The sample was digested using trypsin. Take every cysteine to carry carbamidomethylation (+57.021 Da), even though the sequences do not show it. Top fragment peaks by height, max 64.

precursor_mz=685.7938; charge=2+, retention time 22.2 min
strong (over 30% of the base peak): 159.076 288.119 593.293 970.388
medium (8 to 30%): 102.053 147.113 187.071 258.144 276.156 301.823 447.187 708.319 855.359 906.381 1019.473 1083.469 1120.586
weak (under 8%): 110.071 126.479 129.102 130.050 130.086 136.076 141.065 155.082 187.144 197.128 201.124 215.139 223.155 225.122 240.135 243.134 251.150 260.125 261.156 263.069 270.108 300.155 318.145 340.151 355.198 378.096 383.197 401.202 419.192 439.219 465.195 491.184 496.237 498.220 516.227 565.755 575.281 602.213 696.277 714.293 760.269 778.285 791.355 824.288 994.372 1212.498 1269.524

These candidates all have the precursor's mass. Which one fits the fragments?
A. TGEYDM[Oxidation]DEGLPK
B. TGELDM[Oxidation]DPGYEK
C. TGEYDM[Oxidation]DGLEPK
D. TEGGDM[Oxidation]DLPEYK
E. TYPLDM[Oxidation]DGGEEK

Answer: B
Matched ions (b and y): 6 for A, 16 for B, 6 for C, 5 for D and 3 for E.

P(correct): 99%
Peak annotations:
129.10: y1-H2O
130.09: y1-NH3
136.08: imm Y
141.07: b2-H2O
147.11: y1
155.08: int. PG
159.08: b2
187.07: int. GE
215.14: int. EL-CO
225.12: int. EL-H2O
243.13: int. EL
258.14: y2-H2O
260.13: a3
263.07: int. DM[Oxidation]
270.11: b3-H2O
276.16: y2
288.12: b3
300.16: int. GEL
318.15: int. PGY
378.10: int. DM[Oxidation]D
383.20: b4-H2O
401.20: b4
439.22: y3
447.19: int. PGYE
491.18: int. LDM[Oxidation]D
496.24: y4
498.22: b5-H2O
516.23: b5
575.28: y5-H2O
593.29: y5
708.32: y6
714.29: b7-CH4SO
760.27: b7-H2O
778.29: b7
791.36: y7-CH4SO
855.36: y7
906.38: y8-CH4SO
970.39: y8
1019.47: y9-CH4SO
1083.47: y9
1212.50: y10
1269.52: y11